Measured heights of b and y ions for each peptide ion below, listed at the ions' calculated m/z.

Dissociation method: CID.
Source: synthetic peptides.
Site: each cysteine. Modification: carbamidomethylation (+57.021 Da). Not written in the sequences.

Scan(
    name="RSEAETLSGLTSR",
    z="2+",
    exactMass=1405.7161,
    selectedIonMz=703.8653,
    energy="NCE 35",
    ms2=[(244.140, 10, "b2"), (373.183, 38, "b3"), (444.220, 10, "b4"), (476.283, 5, "y4"), (533.304, 14, "y5"), (573.263, 71, "b5"), (620.336, 19, "y6"), (625.815, 29, "y12 2+"), (674.310, 24, "b6"), (733.420, 24, "y7"), (787.394, 33, "b7"), (834.468, 95, "y8"), (874.427, 24, "b8"), (931.448, 43, "b9"), (963.511, 19, "y9"), (1034.548, 100, "y10"), (1044.532, 62, "b10"), (1145.580, 33, "b11"), (1163.590, 29, "y11"), (1232.612, 43, "b12"), (1250.622, 76, "y12")]
)

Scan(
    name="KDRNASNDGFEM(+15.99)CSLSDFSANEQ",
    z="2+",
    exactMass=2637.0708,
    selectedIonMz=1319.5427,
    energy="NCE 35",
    ms2=[(461.199, 2, "y4"), (514.273, 3, "b4"), (548.231, 3, "y5"), (585.310, 3, "b5"), (672.342, 2, "b6"), (695.299, 14, "y6"), (786.385, 6, "b7"), (810.326, 2, "y7"), (871.367, 1, "b15 2+"), (897.358, 7, "y8"), (901.412, 100, "b8"), (914.883, 1, "b16 2+"), (958.434, 4, "b9"), (972.397, 7, "b17 2+"), (1010.443, 3, "y9"), (1045.931, 5, "b18 2+"), (1089.447, 7, "b19 2+"), (1097.475, 3, "y10"), (1105.502, 11, "b10"), (1124.965, 5, "b20 2+"), (1181.987, 14, "b21 2+"), (1197.982, 9, "y21 2+"), (1234.545, 22, "b11"), (1246.508, 34, "b22 2+"), (1255.495, 5, "y22 2+"), (1257.505, 4, "y11"), (1381.580, 4, "b12"), (1404.541, 4, "y12"), (1533.583, 2, "y13"), (1541.611, 2, "b13"), (1628.643, 1, "b14"), (1737.673, 24, "y15"), (1741.727, 9, "b15"), (1828.759, 2, "b16"), (1852.700, 2, "y16"), (1943.786, 19, "b17")]
)

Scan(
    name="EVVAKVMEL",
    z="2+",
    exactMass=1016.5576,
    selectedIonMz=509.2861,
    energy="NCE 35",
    ms2=[(229.118, 29, "b2"), (261.145, 67, "y2"), (310.178, 69, "y5 2+"), (328.187, 10, "b3"), (379.217, 2, "b7 2+"), (392.185, 40, "y3"), (395.231, 100, "y7 2+"), (399.224, 6, "b4"), (443.739, 21, "b8 2+"), (444.765, 10, "y8 2+"), (491.253, 92, "y4"), (527.319, 4, "b5"), (619.348, 88, "y5"), (626.387, 4, "b6"), (690.385, 98, "y6"), (757.428, 23, "b7"), (789.454, 90, "y7"), (886.470, 25, "b8")]
)